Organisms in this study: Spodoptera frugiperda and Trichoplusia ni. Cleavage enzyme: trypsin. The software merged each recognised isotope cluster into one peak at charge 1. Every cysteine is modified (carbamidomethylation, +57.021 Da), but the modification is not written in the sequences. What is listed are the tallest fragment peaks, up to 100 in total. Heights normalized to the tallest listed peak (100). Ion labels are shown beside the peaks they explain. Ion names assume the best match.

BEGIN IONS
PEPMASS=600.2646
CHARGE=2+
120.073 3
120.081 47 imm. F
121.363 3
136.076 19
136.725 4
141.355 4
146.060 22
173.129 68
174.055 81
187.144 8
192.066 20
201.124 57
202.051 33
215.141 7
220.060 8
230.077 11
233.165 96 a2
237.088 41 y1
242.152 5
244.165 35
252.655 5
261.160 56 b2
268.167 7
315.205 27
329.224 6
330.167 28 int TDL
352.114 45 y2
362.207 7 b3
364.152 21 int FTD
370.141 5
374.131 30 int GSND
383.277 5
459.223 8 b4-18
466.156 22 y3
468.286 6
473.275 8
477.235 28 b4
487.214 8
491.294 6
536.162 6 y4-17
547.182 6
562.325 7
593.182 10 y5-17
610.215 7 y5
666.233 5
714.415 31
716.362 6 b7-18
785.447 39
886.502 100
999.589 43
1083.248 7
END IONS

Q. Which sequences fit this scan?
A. {"LFTDLGSNDW[+31.9898]": "90%"}

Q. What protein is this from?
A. Viral IAP-associated factor homolog (LOC118275450, A0A9R0DDM5, Spodoptera frugiperda), residues 220 to 229; the same sequence is also encoded elsewhere (other genes: 2).

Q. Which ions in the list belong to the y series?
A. y1, y2, y3 and y5.

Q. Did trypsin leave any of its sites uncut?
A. None.

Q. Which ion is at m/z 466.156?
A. The identity of the m/z 466.156 peak is y3: the last 3 residues (NDW), charge 1+.